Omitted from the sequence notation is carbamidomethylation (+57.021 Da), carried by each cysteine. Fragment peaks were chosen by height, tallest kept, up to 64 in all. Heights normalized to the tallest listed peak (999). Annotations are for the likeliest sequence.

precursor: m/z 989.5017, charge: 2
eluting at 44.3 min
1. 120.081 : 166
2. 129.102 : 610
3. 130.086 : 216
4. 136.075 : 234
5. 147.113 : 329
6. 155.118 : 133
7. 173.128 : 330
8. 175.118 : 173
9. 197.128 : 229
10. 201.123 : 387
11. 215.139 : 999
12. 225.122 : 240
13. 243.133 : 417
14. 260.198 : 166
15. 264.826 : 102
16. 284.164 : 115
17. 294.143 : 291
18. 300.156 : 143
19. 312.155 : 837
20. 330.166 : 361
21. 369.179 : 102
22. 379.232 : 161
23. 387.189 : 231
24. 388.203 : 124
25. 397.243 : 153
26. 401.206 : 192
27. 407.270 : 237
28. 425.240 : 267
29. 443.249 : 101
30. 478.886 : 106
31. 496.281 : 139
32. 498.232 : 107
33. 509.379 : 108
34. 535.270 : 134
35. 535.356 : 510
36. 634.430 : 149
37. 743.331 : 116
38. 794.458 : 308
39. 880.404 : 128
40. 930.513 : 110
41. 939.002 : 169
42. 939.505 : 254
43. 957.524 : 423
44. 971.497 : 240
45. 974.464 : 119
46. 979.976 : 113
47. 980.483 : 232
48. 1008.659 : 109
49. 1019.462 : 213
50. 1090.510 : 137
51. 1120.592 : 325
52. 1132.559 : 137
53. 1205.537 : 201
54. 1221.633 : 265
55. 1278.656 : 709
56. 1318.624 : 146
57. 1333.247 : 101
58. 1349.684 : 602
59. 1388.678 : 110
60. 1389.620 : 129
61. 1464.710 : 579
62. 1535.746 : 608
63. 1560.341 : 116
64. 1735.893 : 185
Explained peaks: 147.113: y1 +K, 260.198: y2 +I, 407.270: y3 +F, 535.356: y4 +K, 634.430: y5 +V, 794.458: y6 +C, 957.524: y7 +Y, 1120.592: y8 +Y, 1221.633: y9 +T, 1278.656: y10 +G, 1349.684: y11 +A, 1464.710: y12 +D, 1535.746: y13 +A, 1735.893: y15 +SL, 243.133: b2 +EI, 330.166: b3 +S, 443.249: b4 +L, 129.102: y1-H2O, 130.086: y1-NH3, 225.122: b2-H2O, 312.155: b3-H2O, 425.240: b4-H2O, 496.281: b5-H2O, 215.139: a2, 980.483: parent-H2O^2, 173.128: int IS-CO, 201.123: int IS, 300.156: int LAD, 387.189: int SLAD, 388.203: int CVK, 535.270: int CVKF, 120.081: immonium F, 136.075: immonium Y
Rank 1: EISLADAGTYYCVKFIK
Match confidence: 99%
Next best: n/a
Elemental formula: C91H140N20O27S | Theoretical neutral mass: 1976.9918 Da | Precursor error: -1.5 ppm | Precursor neutral mass: 1976.989 Da | Order not shown by the fragments: E1-I2

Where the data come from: The fragmentation method was HCD. Material: synthetic peptides.